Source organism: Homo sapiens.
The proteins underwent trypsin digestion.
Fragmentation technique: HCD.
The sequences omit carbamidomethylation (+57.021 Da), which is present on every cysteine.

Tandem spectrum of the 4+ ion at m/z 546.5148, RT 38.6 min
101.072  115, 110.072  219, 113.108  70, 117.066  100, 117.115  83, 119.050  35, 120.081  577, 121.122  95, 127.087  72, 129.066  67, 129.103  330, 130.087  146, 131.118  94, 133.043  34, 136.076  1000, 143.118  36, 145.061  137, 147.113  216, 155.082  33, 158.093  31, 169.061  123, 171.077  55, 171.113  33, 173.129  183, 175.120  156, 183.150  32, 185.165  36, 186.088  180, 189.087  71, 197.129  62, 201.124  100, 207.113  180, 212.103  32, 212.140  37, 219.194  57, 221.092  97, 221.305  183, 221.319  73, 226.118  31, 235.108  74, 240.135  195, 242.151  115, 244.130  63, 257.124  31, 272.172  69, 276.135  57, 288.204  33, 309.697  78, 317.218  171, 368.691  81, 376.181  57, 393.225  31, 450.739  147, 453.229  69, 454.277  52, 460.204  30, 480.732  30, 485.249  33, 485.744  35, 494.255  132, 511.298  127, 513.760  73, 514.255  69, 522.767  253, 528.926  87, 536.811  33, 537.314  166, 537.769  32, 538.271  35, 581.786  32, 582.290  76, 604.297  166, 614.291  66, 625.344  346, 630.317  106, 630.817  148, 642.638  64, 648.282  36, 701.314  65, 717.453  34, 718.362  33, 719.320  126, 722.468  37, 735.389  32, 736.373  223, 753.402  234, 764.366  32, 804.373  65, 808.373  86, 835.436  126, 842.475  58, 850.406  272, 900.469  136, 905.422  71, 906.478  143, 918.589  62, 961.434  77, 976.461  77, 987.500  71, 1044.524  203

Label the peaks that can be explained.
147.113 y1 +K, 317.218 y3 +GI, 454.277 y4 +H, 511.298 y5 +G, 625.344 y6 +N, 753.402 y7 +Q, 900.469 y8 +F, 450.739 y8++, 987.500 y9 +S, 494.255 y9++, 1044.524 y10 +G, 522.767 y10++, 604.297 y11++ +Y, 642.638 y18+++, 145.061 b2 +GS, 804.373 b8, 905.422 b9 +T, 976.461 b10 +A, 129.103 y1-H2O, 130.087 y1-NH3, 736.373 y7-NH3, 368.691 y7-NH3++, 485.249 y9-H2O++, 485.744 y9-NH3++, 513.760 y10-H2O++, 514.255 y10-NH3++, 630.817 y12-H2O++, 240.135 b3-H2O, 117.066 a2, 143.118 int(GI-CO), 171.077 int(ST-H2O), 171.113 int(GI), 173.129 int(SL-CO), 189.087 int(ST), 201.124 int(SL), 207.113 int(AY-CO), 221.092 int(YG), 235.108 int(AY), 244.130 int(DK), 276.135 int(FQ), 460.204 int(TDKD), 101.072 immonium Q, 110.072 immonium H, 120.081 immonium F, 136.076 immonium Y

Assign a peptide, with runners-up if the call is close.
GSLSTDKDTAYGSFQNGHGIK
Confidence in the match: confident, 99%
Alternatives: none close

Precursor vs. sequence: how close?
Taking 546.5145 as the calculated m/z, the error equals +0.5 ppm.

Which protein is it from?
Dedicator of cytokinesis protein 11 (DOCK11, Q5JSL3), residues 1213 to 1233.

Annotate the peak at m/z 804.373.
The ion b8 accounts for m/z 804.373: the first 8 residues (GSLSTDKD), charge 1+.